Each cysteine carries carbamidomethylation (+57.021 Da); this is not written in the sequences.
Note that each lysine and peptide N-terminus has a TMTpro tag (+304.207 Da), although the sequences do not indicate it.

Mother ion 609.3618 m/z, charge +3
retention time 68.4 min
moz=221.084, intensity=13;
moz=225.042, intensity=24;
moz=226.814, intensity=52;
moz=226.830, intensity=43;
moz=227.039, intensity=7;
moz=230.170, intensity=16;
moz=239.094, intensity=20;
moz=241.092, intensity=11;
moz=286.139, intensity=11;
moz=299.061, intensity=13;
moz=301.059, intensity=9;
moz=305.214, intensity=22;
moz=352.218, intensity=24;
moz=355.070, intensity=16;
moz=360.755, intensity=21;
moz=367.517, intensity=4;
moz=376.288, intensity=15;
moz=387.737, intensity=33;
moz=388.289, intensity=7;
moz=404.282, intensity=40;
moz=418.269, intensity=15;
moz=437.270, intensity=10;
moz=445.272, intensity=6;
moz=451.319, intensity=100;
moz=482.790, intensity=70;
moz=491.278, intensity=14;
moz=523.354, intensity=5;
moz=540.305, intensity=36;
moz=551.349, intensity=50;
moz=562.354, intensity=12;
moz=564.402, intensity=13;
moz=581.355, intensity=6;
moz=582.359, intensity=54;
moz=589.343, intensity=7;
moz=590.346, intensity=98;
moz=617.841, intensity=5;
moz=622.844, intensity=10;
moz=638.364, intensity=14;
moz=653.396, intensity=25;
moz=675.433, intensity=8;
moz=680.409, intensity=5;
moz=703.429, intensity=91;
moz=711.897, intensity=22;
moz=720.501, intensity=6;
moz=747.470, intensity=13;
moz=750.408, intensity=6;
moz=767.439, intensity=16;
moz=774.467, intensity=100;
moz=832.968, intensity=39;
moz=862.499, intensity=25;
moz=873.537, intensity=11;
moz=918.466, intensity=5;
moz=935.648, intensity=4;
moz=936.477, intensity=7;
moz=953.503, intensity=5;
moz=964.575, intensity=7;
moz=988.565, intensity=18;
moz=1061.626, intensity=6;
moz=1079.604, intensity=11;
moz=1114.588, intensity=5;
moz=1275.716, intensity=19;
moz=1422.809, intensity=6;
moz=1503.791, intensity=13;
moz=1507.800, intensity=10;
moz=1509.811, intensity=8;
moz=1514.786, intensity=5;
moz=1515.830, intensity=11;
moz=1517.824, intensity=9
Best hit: VFPVN(deam)EDRLK (99%)
Mods: deamidation on N5 | Chemical formula: C71[13C]14H138N16[15N]4O23 | Calculated mass: 1825.0595 Da | Precursor mass error: +2.2 ppm | Taxon: Bdellovibrio bacteriovorus | Precursor neutral mass: 1825.064 Da
Annotated peaks: {"305.214": "intact tag", "360.755": "y3²⁺", "376.288": "a1", "404.282": "b1", "418.269": "y4²⁺", "451.319": "y1", "482.790": "y5²⁺", "523.354": "a2", "540.305": "y6²⁺", "551.349": "b2", "564.402": "y2", "638.364": "y8²⁺", "711.897": "y9²⁺", "720.501": "y3", "747.470": "b4", "862.499": "b5", "964.575": "y5", "1079.604": "y6", "1275.716": "y8"}

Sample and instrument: Peptides were generated by digestion with trypsin. MS/MS acquired on Orbitrap Fusion Lumos.